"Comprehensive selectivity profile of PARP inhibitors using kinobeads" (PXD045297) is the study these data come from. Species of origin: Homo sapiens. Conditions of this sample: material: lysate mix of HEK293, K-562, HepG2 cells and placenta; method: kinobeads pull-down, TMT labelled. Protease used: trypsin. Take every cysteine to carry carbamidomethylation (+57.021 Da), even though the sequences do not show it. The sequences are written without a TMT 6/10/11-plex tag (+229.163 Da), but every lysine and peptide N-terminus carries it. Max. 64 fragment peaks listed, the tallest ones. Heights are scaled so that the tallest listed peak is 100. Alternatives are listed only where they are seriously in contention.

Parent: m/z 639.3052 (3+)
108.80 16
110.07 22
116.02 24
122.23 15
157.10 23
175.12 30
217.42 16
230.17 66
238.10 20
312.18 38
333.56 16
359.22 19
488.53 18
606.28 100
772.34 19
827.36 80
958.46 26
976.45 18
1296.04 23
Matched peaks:
- 175.12: y1
- 312.18: y2
- 827.36: y7
- 359.22: b1
- 606.28: b3
- 976.45: b7
- 772.34: b5-H2O
- 958.46: b7-H2O
- 110.07: imm(H)
- 230.17: cleaved tag
Candidate: ESCPSVSIPSSDEHR
Confidence in the match: 90%
Mass error: -0.4 ppm
Explained intensity: 71%
Bond coverage: 6 of 14
Source protein: Serine/threonine-protein kinase Sgk3 (SGK3, Q96BR1)
Taxon: Homo sapiens
Precursor neutral mass: 1914.894 Da